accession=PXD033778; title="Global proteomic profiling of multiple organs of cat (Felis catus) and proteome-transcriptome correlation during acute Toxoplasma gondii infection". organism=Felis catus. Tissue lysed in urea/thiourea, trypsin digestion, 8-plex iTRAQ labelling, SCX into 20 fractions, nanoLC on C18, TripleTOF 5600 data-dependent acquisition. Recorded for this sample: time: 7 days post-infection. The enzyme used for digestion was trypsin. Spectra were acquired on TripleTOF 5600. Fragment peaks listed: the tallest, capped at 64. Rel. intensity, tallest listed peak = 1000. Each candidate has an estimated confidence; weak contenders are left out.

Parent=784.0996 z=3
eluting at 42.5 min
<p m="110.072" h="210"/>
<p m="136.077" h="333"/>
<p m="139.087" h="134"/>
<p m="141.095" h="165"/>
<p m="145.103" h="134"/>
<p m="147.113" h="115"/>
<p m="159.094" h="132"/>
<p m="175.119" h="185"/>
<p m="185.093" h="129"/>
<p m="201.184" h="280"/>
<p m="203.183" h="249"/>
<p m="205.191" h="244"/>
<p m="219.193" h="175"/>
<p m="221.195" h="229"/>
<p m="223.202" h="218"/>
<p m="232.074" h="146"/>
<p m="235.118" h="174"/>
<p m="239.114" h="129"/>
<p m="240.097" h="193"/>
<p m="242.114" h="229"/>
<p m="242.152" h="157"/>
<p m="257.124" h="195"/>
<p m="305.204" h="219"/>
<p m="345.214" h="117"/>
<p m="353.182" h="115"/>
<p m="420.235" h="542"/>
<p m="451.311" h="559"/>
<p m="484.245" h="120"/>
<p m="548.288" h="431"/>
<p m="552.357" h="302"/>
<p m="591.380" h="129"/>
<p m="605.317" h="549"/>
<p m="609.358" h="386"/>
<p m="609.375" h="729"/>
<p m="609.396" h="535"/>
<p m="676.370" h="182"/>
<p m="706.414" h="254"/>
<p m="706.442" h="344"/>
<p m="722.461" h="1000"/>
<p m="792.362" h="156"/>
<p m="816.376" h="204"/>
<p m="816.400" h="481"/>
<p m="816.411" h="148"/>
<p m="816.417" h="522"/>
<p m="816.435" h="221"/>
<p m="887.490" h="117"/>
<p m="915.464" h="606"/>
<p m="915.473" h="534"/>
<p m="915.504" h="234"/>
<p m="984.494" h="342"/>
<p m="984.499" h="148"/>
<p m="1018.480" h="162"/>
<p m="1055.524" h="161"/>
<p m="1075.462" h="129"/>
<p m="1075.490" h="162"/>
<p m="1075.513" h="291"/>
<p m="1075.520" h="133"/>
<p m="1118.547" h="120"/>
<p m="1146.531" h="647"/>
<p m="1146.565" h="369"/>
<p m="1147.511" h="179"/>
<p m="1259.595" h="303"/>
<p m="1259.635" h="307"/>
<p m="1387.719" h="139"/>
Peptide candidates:
  [iTRAQ8plex]-DQGPNVC[Carbamidomethyl]ALQQILGTK[iTRAQ8plex], confident
Theoretical neutral mass: 2349.2936 Da; Error: -7.1 ppm; Backbone bonds with an ion: 13 of 15; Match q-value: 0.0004; From protein: Periostin (POSTN, A0ABI7ZPA9); Neutral mass: 2349.277 Da; Residues whose order the peaks leave open: P4-N5, Q11-I12
Peak labels:
ion	m/z
b_1	420.235
y_1	451.311
b_2	548.288
y_2	552.357
y_3-H2O	591.380
b_3	605.317
y_3	609.396
y_4	722.461
b_5	816.417
a_6	887.490
b_6	915.473
b_7	1075.513
a_8	1118.547
b_8	1146.565
b_9	1259.635
b_10	1387.719